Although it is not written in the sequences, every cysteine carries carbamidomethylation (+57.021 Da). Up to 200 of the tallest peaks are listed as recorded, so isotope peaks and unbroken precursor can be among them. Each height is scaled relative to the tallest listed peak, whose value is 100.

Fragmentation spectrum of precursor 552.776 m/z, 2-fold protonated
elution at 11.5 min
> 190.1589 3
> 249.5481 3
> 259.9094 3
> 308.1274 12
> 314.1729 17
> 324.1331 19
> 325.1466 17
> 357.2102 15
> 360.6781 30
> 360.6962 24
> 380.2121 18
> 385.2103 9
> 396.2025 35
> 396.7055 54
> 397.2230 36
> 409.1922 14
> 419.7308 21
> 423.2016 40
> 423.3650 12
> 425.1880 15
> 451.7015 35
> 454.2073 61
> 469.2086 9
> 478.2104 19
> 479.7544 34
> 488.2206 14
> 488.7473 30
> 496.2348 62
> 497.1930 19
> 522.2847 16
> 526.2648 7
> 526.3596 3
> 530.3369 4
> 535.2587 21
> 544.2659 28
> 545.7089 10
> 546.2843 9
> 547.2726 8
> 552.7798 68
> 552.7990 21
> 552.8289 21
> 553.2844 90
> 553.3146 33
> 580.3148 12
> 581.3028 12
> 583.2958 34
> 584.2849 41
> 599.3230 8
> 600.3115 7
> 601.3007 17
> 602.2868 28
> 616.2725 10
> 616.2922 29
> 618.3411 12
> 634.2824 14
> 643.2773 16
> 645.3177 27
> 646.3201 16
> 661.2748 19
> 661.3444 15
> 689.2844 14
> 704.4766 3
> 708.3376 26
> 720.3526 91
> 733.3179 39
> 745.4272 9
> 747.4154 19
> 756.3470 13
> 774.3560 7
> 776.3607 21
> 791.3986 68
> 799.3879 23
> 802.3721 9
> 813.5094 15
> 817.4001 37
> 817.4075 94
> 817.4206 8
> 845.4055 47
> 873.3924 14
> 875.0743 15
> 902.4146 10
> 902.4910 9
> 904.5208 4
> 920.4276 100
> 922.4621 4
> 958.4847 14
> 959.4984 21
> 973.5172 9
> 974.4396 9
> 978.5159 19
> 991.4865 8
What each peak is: 397.2230 y3 +HLQ | 526.2648 y4 +E | 583.2958 y5 +G | 720.3526 y6 +H | 360.6781 y6^2 | 396.2025 y7^2 +A | 920.4276 y8 +E | 496.2348 y9^2 +A | 314.1729 b3 +LAE | 385.2103 b4 +A | 708.3376 b7 +HGE | 845.4055 b8 +H | 423.2016 b8^2 | 958.4847 b9 +L | 774.3560 y7-NH3 | 902.4146 y8-H2O | 974.4396 y9-NH3 | 817.4001 a8 | 544.2659 p-NH3^2 | 552.7798 p^2 | 324.1331 HGE internal | 553.2844 p^2 isotope
Hits:
* LAEAHGEHLQ | very strong
Modified residues: none
Elemental formula: C47H73N15O16
Calculated mass: 1103.5360 Da
Bonds covered: 9 of 9
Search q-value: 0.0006
Observed mass: 1103.537 Da
Peptide ends: one end was not made by the enzyme

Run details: This sample is of Arabidopsis thaliana origin. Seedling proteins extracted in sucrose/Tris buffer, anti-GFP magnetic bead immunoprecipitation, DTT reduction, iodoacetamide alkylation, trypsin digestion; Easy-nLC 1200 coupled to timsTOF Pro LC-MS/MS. Sample conditions: material: seedlings; time: 10 days; extract: anti-GFP immunoprecipitation. Digested with trypsin. The spectra come from timsTOF Pro, and fragmentation was by CID.